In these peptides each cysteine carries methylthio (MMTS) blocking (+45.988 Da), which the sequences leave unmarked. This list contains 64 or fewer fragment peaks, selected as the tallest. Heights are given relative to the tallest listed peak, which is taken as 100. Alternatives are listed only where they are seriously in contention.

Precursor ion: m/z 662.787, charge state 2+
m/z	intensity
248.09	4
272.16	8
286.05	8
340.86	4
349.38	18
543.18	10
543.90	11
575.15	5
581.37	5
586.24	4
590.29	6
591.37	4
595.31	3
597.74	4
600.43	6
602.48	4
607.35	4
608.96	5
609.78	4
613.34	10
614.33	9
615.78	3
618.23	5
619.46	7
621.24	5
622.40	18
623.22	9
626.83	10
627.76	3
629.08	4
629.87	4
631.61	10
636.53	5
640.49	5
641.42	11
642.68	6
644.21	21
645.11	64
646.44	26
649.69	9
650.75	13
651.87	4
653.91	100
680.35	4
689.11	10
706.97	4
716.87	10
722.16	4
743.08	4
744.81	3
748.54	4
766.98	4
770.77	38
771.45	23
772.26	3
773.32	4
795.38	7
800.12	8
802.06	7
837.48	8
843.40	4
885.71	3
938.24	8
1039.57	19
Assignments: 272.16 is y2+, 621.24 is y5+, 837.48 is y7+, 1039.57 is y9+, 613.34 is y10++, 653.91 is parent-H2O++
First choice: VWTTDTCAEPR [very high]
Mods: only the fixed ones
Chemical formula: C55H85N15O19S2
Theoretical neutral mass: 1323.5588 Da
Explained intensity: 23%
Backbone bonds with an ion: 5 of 10
From protein: Protein irg-7 (irg-7, A0A131MBU3)
Protein's organism: Caenorhabditis elegans
Observed mass: 1323.559 Da
Residues the ladder does not order: D5-T6, C7-E9, P10-R11

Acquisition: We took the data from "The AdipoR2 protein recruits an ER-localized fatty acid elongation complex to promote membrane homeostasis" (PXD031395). The study's record names Caenorhabditis elegans and Homo sapiens. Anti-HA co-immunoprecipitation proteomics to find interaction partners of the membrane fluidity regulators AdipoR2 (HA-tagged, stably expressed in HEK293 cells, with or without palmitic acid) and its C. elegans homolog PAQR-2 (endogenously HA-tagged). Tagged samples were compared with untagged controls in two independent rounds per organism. Conditions of this sample: material: whole worms; genotype: HA::PAQR-2 (endogenous tag); extract: anti-HA immunoprecipitate; method: Orbitrap Fusion, CID ion trap. enzyme=trypsin. Which fragmentation method? CID. Expect fragment mass errors of up to 0.5 m/z.